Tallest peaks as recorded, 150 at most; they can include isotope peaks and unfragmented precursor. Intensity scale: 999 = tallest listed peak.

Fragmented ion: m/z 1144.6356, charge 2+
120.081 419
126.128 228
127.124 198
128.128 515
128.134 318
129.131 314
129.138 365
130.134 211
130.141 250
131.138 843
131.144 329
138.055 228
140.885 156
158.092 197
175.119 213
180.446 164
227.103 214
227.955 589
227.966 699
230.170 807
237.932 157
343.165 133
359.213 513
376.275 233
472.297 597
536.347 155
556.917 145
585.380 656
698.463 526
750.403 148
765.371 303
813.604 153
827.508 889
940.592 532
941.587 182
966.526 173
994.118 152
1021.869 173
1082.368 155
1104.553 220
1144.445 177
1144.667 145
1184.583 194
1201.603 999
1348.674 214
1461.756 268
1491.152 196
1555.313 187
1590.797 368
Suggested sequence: (tmt)-ELLLELFPPIEAESTTTR 0.99
Explained intensity: 72% | Bond coverage: 10 of 17 | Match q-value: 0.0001 | Order not shown by the fragments: P9-E11, A12-T17
Peak annotations: 175.119 [y1 +R] | 765.371 [y7] | 1104.553 [y10 +PIE] | 1201.603 [y11 +P] | 1348.674 [y12 +F] | 1461.756 [y13 +L] | 1590.797 [y14 +E] | 359.213 [b1 +(tmt)-E] | 472.297 [b2 +L] | 585.380 [b3 +L] | 698.463 [b4 +L] | 827.508 [b5 +E] | 940.592 [b6 +L] | 158.092 [y1-NH3] | 1184.583 [y11-NH3] | 120.081 [F immonium] | 230.170 [tag ion] | 126.128 [reporter] | 127.124 [reporter] | 128.128 [reporter] | 128.134 [reporter] | 129.131 [reporter] | 129.138 [reporter] | 130.134 [reporter] | 130.141 [reporter] | 131.138 [reporter] | 131.144 [reporter] | 941.587 [b6 M+1]

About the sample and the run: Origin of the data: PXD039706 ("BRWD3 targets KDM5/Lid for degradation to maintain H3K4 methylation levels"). The biological material was derived from Drosophila melanogaster. Experimental condition: material: embryos; time: 18-24 h after egg laying; extract: anti-HA immunoprecipitation; mixed conditions: BRWD3-HA IP and Oregon-R control IP, 3 replicates each. The protease used was trypsin. Precursors were fragmented using HCD; instrument: Orbitrap Fusion.